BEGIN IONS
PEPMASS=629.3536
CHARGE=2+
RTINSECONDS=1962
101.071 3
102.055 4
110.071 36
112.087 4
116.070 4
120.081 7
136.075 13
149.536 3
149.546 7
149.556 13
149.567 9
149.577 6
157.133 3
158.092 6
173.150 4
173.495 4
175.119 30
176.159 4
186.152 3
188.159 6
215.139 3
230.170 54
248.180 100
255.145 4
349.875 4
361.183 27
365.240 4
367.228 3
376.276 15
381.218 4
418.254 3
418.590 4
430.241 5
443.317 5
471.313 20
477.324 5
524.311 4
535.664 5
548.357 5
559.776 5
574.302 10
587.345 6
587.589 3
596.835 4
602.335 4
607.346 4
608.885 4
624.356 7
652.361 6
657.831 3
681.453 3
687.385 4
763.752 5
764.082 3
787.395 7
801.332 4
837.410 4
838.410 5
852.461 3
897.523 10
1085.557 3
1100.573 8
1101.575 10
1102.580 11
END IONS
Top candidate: [Acetyl]-AK[TMT6plex]PLTDGER [almost certain]
Formula: C51[13C]4H93N14[15N]O18
Calculated monoisotopic mass: 1256.6928 Da
Share of listed intensity explained: 30%
Peaks accounted for: 175.12 [y1 +R] | 361.18 [y3 +GE] | 787.40 [y7] | 471.31 [b2 +[Acetyl]-AK[TMT6plex]] | 681.45 [b4 +PL] | 897.52 [b6 +TD] | 158.09 [y1-NH3] | 443.32 [a2] | 102.06 [imm. E] | 112.09 [imm. R-NH3] | 230.17 [intact tag]

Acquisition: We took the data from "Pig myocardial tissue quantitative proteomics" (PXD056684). organism=Sus scrofa domesticus. Recorded for this sample: strain: Large White; material: myocardial tissue. The proteins had been digested by trypsin. For these measurements the instrument was Orbitrap Fusion and fragmentation was done by HCD.